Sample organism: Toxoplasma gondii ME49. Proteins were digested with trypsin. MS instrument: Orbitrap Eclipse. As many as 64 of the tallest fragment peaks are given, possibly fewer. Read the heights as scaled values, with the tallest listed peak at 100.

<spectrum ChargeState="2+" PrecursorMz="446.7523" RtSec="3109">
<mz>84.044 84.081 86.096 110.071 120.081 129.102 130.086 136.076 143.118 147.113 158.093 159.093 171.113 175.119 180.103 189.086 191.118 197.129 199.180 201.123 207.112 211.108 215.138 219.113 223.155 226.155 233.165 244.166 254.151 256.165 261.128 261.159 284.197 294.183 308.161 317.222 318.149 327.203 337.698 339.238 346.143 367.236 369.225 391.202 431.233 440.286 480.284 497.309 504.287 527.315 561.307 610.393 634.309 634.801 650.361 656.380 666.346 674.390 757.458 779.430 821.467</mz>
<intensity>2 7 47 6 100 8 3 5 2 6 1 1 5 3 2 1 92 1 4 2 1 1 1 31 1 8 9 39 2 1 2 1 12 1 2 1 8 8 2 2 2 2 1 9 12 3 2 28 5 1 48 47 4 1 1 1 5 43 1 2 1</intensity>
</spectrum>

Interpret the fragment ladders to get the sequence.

The neutral mass calculated from the precursor m/z 446.7523 and charge 2+ is 891.490 Da.

y fragments, read from the C-terminus, starting with one water and one proton (19.018):
y1 147.113: +128.095 = K
y2 244.166: +97.053 = P
y3 391.202: +147.036 = M(+15.99)
y4 504.287: +113.085 = L/I
y5 561.307: +57.020 = G
y6 674.390: +113.083 = L/I
y7 821.467: +147.077 = F
What remains between the final y ion and the whole peptide (MH+)? 71.03 = A

matched_peptide = AFLGLM[+15.9949]PK; calculated_mass = 891.489 Da. The steps do not tell L from I, so the letters chosen there are not shown by the ladders.

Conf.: 99%
Peaks accounted for: Imm-K-NH3 at 84.081 | Imm-L/I at 86.096 | Imm-F at 120.081 | y1-H2O at 129.102 | y1-NH3 at 130.086 | LG-CO internal at 143.118 | y1 at 147.113 | LG internal at 171.113 | a2 at 191.118 | b2 at 219.113 | y2-H2O at 226.155 | FL-CO internal at 233.165 | y2 at 244.166 | LM[+15.9949] internal at 261.128 | FL internal at 261.159 | LGL internal at 284.197 | GLM[+15.9949] internal at 318.149 | y3-CH4SO at 327.203 | y6^2+ at 337.698 | y3 at 391.202 | LGLM[+15.9949] internal at 431.233 | y4-CH4SO at 440.286 | y5-CH4SO at 497.309 | y4 at 504.287 | y5 at 561.307 | y6-CH4SO at 610.393 | y6 at 674.390 | y7-CH4SO at 757.458 | y7 at 821.467